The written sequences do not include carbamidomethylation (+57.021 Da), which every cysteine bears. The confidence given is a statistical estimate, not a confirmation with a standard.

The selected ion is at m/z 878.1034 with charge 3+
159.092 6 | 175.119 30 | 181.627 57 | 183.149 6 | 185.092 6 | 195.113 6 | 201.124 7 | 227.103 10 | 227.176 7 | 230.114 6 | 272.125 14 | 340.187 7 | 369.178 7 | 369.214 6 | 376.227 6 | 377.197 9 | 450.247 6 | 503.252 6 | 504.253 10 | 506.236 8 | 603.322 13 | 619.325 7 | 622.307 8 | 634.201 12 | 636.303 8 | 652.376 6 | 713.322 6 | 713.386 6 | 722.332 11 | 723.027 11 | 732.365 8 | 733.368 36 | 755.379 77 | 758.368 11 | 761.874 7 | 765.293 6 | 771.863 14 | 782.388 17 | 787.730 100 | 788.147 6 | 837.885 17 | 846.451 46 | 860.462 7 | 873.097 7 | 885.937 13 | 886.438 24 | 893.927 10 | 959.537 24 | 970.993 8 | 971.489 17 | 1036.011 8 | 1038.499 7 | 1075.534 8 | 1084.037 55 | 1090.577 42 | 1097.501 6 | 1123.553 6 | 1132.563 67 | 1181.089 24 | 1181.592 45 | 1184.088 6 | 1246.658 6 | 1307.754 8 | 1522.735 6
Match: none found
Measured neutral mass: 2631.288 Da

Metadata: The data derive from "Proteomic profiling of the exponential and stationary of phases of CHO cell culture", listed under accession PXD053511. The sample was taken from Cricetulus griseus. The sample: strain: CHO-K1GS (non-antibody producing); material: cell pellet; medium: CD FortiCHO with 4 mM L-glutamine; treatment: cycloheximide before harvest; dose: 100 µg/ml for 5 min; time: 96 h (exponential phase). Proteolysis: trypsin. Instrument: Orbitrap Eclipse (fragmentation by HCD).